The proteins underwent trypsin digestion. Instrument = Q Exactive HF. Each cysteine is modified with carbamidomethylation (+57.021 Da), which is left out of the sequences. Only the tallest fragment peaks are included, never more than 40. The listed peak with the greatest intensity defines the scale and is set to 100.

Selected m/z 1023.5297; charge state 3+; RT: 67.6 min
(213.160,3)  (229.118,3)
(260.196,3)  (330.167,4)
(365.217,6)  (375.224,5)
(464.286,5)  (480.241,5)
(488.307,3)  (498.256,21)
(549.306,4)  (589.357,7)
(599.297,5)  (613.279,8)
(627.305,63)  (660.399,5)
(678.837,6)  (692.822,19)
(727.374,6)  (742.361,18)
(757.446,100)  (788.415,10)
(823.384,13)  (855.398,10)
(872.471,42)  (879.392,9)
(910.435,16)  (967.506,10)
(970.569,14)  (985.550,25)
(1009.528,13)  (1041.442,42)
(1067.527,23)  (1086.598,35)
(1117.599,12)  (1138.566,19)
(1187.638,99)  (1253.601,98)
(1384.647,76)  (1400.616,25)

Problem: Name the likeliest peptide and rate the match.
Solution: LVSSEKEFFADMVVEAVTTLDPATLDLK
Est. probability: 0.99

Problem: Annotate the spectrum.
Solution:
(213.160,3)[b2]  (229.118,3)[internal VE]
(260.196,3)[y2]  (330.167,4)[internal TLD]
(365.217,6)[?]  (375.224,5)[y3]
(464.286,5)[?]  (480.241,5)[?]
(488.307,3)[y4]  (498.256,21)[b5-18]
(549.306,4)[?]  (589.357,7)[y5]
(599.297,5)[?]  (613.279,8)[?]
(627.305,63)[b11(2+)]  (660.399,5)[y6]
(678.837,6)[?]  (692.822,19)[b12(2+)]
(727.374,6)[?]  (742.361,18)[b13(2+)]
(757.446,100)[y7]  (788.415,10)[?]
(823.384,13)[?]  (855.398,10)[?]
(872.471,42)[y8]  (879.392,9)[?]
(910.435,16)[?]  (967.506,10)[?]
(970.569,14)[?]  (985.550,25)[y9]
(1009.528,13)[?]  (1041.442,42)[?]
(1067.527,23)[b9]  (1086.598,35)[y10]
(1117.599,12)[?]  (1138.566,19)[b10]
(1187.638,99)[y11]  (1253.601,98)[b11]
(1384.647,76)[b12]  (1400.616,25)[?]

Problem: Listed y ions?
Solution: y2, y3, y4, y5, y6, y7, y8, y9, y10 and y11.